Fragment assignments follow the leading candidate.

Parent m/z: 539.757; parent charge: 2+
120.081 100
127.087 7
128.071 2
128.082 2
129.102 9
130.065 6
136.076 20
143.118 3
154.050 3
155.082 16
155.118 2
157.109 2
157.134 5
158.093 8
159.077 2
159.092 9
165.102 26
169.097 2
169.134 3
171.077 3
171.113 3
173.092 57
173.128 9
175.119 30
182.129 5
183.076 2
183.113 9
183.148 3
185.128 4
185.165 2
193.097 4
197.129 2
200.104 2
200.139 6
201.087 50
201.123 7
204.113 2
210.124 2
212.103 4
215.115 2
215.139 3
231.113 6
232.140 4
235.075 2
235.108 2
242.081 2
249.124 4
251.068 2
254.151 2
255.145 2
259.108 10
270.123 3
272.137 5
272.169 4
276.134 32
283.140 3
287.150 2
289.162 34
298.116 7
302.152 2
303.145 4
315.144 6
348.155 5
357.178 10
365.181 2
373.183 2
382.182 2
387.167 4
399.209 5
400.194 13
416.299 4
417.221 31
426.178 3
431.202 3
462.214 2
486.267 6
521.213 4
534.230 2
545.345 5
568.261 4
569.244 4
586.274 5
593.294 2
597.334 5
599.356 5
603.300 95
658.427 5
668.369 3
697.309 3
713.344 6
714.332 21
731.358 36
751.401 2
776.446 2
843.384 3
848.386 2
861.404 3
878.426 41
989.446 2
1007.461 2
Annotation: 175.119 is y(1) +R, 232.140 is y(2) +G, 289.162 is y(3) +G, 417.221 is y(4) +Q, 603.300 is y(5) +W, 302.152 is y(5)++, 731.358 is y(6) +Q, 878.426 is y(7) +F, 1007.461 is y(8) +E, 201.087 is b(2) +AE, 348.155 is b(3) +F, 157.109 is y(1)-H2O, 158.093 is y(1)-NH3, 215.115 is y(2)-NH3, 272.137 is y(3)-NH3, 399.209 is y(4)-H2O, 400.194 is y(4)-NH3, 586.274 is y(5)-NH3, 714.332 is y(6)-NH3, 861.404 is y(7)-NH3, 431.202 is y(7)-NH3++, 183.076 is b(2)-H2O, 173.092 is a(2), 276.134 is int(FQ), 287.150 is int(QW-CO), 315.144 is int(QW), 462.214 is int(FQW), 120.081 is Imm-F, 159.092 is Imm-W
Peptide candidates:
- AEFQWQGGR (very high)
Mods: none
Calculated mass: 1077.4992 Da
Explained intensity: 65%
Taxon: Salpingoeca rosetta
Measured neutral mass: 1077.499 Da

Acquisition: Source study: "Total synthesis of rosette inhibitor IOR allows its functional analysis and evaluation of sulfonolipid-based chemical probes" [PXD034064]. The digest was prepared with trypsin.